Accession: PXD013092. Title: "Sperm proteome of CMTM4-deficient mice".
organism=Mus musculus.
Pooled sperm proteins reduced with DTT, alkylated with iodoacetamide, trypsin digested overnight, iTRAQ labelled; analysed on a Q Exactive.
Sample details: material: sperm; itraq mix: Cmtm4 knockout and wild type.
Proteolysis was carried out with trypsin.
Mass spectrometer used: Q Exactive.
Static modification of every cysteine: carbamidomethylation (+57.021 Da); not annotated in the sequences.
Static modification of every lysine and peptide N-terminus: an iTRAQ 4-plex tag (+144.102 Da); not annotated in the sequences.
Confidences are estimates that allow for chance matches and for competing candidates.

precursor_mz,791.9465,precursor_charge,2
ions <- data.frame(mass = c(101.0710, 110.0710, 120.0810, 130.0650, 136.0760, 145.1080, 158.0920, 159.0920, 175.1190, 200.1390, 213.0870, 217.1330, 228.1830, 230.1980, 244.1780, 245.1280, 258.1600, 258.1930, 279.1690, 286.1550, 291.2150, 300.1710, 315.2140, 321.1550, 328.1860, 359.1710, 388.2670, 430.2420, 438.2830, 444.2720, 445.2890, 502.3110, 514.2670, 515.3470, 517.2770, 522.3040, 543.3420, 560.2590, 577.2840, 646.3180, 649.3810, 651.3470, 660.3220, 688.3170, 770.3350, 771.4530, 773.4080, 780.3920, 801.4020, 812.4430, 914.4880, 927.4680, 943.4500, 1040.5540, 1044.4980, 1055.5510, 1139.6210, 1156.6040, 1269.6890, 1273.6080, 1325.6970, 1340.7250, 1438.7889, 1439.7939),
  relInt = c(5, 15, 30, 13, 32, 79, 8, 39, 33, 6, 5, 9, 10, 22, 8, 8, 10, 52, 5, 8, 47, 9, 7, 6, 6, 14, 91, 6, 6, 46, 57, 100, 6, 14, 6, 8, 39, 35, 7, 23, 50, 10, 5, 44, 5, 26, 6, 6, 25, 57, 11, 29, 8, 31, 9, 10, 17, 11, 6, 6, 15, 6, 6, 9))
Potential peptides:
1. IWVLDYFGGPK	0.99
Modified residues: only the fixed ones
Chemical formula: C73[13C]6H115N15[15N]2O17
Calculated mass: 1581.8799 Da
Share of listed intensity explained: 68%
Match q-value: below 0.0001
Organism: Mus musculus
Stretches of unproven order: none
Assignments: {"120.0810": "imm(F)", "136.0760": "imm(Y)", "145.1080": "whole tag", "159.0920": "imm(W)", "230.1980": "a1", "258.1600": "int. WV-CO", "258.1930": "b1", "286.1550": "int. WV", "291.2150": "y1", "328.1860": "int. VLD", "359.1710": "int. FGGP", "388.2670": "y2", "444.2720": "b2", "445.2890": "y3", "502.3110": "y4", "514.2670": "int. WVLD", "515.3470": "a3", "543.3420": "b3", "649.3810": "y5", "771.4530": "b5", "812.4430": "y6", "927.4680": "y7", "1040.5540": "y8", "1139.6210": "y9", "1325.6970": "y10"}